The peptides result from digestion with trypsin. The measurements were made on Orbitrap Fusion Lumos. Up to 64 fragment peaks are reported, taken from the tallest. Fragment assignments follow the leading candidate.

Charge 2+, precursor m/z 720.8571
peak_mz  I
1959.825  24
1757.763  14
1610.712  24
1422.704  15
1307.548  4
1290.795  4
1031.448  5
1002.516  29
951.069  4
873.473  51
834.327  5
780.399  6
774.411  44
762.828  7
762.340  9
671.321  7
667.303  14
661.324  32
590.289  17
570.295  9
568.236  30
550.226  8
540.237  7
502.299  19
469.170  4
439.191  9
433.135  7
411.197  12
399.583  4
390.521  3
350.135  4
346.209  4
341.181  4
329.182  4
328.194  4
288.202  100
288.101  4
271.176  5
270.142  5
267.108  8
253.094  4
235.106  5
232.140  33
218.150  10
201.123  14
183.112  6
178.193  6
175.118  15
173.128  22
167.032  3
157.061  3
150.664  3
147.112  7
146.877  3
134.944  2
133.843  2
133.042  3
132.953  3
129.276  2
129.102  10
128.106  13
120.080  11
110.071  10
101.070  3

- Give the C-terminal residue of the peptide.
  Arginine [R].

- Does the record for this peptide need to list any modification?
  Nope.

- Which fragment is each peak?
  y1+ +R at 175.118, y2+ +G at 232.140, y6+ at 590.289, y7+ +A at 661.324, y8+ +L at 774.411, y9+ +V at 873.473, y10+ +E at 1002.516, y11++ +H at 570.295, y13++ +SD at 671.321, b4+ at 439.191, b5+ +E at 568.236, b6+ +V at 667.303, b7+ +L at 780.399, b5-H2O+ at 550.226, a4+ at 411.197, a5+ at 540.237, DH internal at 253.094, HE internal at 267.108, LAGS internal at 329.182, H immonium at 110.071

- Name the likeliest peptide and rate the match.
  VSDHEVLAGSVDGR - 99%

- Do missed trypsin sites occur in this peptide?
  It has none.